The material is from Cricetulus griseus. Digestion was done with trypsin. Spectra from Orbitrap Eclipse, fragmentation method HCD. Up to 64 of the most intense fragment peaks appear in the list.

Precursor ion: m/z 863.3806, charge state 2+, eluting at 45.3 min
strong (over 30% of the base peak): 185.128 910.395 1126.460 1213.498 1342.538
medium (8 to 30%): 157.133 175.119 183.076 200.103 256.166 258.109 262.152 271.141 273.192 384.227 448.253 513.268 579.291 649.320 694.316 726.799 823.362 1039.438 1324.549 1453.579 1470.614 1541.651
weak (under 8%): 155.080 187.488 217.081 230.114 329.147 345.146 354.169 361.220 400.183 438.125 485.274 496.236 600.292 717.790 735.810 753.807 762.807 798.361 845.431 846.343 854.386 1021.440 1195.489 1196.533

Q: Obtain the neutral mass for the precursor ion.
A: 1724.747 Da, obtained as 2 × (m/z − 1.00728).

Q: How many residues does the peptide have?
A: 16 residues.

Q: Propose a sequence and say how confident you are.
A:
1. LAAQESSESEDMSVSR	99%

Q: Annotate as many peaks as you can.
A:
1213.498 → y11
1342.538 → y12
1126.460 → y10
910.395 → y8
185.128 → b2
200.103 → internal AQ
1039.438 → y9
726.799 → y13-H2O²⁺
448.253 → y4
579.291 → y5
1324.549 → y12-H2O
694.316 → y6
262.152 → y2
823.362 → y7
157.133 → a2
256.166 → b3
1470.614 → y13
513.268 → b5
271.141 → internal AAQ
175.119 → y1
1541.651 → y14
384.227 → b4
258.109 → internal QE
1453.579 → y13-NH3
854.386 → precursor-H2O²⁺
329.147 → internal AQE
400.183 → internal AAQE
1195.489 → y11-H2O
361.220 → y3
735.810 → y13²⁺
798.361 → b8-H2O
1021.440 → y9-H2O
485.274 → a5
600.292 → b6
762.807 → y14-NH3²⁺
496.236 → b5-NH3
230.114 → internal QE-CO
217.081 → internal ES